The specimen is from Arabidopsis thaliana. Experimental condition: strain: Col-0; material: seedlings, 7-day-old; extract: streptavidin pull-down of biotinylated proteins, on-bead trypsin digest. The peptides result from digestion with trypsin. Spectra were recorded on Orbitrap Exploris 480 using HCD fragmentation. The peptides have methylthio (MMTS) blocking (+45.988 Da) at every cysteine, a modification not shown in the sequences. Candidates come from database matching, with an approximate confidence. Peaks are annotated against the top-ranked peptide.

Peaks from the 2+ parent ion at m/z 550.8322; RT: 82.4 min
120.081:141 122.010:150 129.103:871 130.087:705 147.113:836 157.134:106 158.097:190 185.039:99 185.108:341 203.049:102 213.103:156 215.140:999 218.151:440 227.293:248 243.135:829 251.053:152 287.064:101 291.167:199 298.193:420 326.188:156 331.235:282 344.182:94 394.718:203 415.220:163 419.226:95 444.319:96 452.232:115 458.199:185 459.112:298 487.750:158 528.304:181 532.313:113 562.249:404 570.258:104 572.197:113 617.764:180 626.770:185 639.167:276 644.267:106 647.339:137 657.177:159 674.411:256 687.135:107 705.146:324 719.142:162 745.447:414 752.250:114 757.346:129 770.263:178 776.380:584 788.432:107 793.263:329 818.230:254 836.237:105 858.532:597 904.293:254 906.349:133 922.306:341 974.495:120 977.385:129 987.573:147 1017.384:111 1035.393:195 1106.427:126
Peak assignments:
y1 147.113
y2 218.151
y3 331.235
y4 444.319
y6 674.411
y7 745.447
y8 858.532
y9 987.573
b2 243.135
b5 528.304
y1-H2O 129.103
y1-NH3 130.087
a2 215.140
int TEL 344.182
int ELAT 415.220
Candidate: LELATELLAK
Certainty: 99%
Formula: C50H89N11O16
Precursor error: +0.9 ppm
Intensity explained: 43%
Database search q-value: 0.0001
Species: Arabidopsis thaliana
Precursor neutral mass: 1099.650 Da
Order taken from the database: none